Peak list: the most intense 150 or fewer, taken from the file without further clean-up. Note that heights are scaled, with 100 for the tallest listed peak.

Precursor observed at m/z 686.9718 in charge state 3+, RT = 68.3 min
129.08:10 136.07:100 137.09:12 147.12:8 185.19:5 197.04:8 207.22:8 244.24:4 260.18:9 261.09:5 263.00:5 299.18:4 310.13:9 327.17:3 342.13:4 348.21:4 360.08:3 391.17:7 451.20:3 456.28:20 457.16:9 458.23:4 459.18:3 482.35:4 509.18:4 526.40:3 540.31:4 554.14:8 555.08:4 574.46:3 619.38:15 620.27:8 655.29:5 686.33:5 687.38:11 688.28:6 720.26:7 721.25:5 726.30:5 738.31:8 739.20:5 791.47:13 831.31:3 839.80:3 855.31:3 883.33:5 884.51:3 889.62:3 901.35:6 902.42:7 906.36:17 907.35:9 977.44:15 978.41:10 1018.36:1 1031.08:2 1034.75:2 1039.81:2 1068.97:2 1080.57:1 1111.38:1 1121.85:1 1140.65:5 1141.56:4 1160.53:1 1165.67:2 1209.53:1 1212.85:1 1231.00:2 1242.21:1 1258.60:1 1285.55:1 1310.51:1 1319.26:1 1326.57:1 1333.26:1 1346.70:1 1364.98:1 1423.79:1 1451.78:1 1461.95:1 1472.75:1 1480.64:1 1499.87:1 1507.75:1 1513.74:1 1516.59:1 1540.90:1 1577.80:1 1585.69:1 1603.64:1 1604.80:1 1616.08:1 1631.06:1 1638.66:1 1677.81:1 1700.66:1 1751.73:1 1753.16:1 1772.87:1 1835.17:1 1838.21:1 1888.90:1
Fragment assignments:
m/z 129.08: y1-H2O
m/z 136.07: imm Y
m/z 147.12: y1
m/z 260.18: y2
m/z 263.00: b2
m/z 310.13: y5^2
m/z 342.13: y3-NH3
m/z 391.17: b3
m/z 456.28: y4
m/z 554.14: b4
m/z 619.38: y5
m/z 620.27: y5 M+1
m/z 655.29: b5
m/z 738.31: b6-H2O
m/z 791.47: y7
m/z 901.35: b7-H2O
m/z 906.36: y8
m/z 907.35: y8 M+1
m/z 977.44: y9
m/z 978.41: y9 M+1
m/z 1140.65: y10
m/z 1141.56: y10 M+1
m/z 1700.66: b14
Suggested sequence: DM[+15.9949]QYTTYYADGDYPVIK, 99%
Mods: oxidation on M2; Monoisotopic mass: 2057.8928 Da; Precursor mass error: +0.4 ppm; Explained intensity: 59%; Cleavages seen: 13 of 16; Measured neutral mass: 2057.894 Da; Order taken from the database: D1-M2, T6-Y7, G11-D12

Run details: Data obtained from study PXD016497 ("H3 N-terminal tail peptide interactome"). The sample originates from Xenopus laevis. Conditions of this sample: material: egg extract; extract: biotinylated H3.3 N-terminal tail peptide pull-down, streptavidin beads. The proteins had been digested by trypsin. Instrument = Orbitrap Fusion; fragmentation = HCD. The fragment scans are low resolution (about ±0.5 m/z).